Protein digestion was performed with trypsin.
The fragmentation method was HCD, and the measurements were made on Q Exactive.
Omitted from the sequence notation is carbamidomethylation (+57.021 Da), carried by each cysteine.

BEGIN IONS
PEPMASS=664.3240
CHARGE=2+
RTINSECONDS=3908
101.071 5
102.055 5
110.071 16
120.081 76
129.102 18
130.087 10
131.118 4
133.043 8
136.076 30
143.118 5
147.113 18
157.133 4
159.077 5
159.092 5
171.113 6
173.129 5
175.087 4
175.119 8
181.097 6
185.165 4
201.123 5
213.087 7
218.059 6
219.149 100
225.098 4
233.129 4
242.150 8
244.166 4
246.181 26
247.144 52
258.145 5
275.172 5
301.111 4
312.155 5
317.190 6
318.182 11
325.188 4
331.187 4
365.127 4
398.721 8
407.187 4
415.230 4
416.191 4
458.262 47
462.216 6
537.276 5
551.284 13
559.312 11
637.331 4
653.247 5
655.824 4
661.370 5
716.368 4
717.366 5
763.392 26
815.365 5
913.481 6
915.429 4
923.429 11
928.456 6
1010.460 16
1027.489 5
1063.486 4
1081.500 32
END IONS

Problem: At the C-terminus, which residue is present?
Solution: K, lysine.

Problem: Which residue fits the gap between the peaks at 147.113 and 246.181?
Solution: Observed 99.068, residue mass 99.068, matched to valine (V).

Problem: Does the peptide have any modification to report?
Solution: No modifications to list.

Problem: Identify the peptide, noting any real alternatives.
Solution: FVASCGFTPDVK (firm, 99%)

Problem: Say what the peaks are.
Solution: a2 = 219.149, imm(F) = 120.081, b2 = 247.144, y4 = 458.262, y10 = 1081.500, y2 = 246.181, y7 = 763.392, y1 = 147.113, y1-H2O = 129.102, y9 = 1010.460, b3 = 318.182, y5 = 559.312, y8 = 923.429, y1-NH3 = 130.087, imm(C(cam)) = 133.043, int PD = 213.087, int VA = 171.113, y8^2 = 462.216, int CG = 218.059, int VA-CO = 143.118, int AS = 159.077, int PDV = 312.155, int VAS = 258.145, int CGF = 365.127, y10-H2O = 1063.486

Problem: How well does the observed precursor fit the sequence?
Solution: theoretical_mz=664.3212; error=+4.2 ppm.

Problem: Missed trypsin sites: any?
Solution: No, none.